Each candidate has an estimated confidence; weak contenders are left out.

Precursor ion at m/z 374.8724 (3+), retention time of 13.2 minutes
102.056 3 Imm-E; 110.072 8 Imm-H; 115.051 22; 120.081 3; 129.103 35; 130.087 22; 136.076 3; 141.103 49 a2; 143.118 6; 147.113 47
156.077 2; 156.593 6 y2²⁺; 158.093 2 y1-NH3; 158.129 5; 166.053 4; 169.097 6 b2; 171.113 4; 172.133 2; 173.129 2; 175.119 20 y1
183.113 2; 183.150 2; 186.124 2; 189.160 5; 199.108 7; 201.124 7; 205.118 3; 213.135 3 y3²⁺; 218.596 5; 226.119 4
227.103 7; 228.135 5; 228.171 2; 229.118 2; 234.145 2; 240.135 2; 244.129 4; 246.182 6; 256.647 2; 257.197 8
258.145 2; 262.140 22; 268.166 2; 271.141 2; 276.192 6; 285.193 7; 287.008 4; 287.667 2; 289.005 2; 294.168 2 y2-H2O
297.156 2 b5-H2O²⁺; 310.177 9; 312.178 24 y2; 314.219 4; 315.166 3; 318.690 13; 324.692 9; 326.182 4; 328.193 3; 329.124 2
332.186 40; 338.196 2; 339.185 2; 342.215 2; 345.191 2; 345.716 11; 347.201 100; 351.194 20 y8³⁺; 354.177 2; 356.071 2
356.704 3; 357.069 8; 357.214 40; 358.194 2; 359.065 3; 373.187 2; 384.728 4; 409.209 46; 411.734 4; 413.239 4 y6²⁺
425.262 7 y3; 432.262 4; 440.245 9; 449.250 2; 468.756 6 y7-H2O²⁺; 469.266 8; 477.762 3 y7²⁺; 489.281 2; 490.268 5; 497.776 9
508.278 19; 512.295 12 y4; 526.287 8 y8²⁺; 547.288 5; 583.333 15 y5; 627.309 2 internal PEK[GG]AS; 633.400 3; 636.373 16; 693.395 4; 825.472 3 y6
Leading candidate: APEK[GG]ASIHR 99%
Modifications: a diglycine remnant of ubiquitin on K4
Molecular formula: C47H79N17O15
Theoretical neutral mass: 1121.5942 Da
Intensity explained: 23%
Backbone bonds with an ion: 8 of 8
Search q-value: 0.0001
From protein: Cytoplasmic tRNA 2-thiolation protein 2 (CTU2, Q2VPK5)
Location: 336-344
Species: Homo sapiens

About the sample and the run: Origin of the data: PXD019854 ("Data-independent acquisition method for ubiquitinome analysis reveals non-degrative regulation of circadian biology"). Taxonomy: Homo sapiens. The digestion used trypsin. For these measurements the instrument was Q Exactive and fragmentation was done by HCD.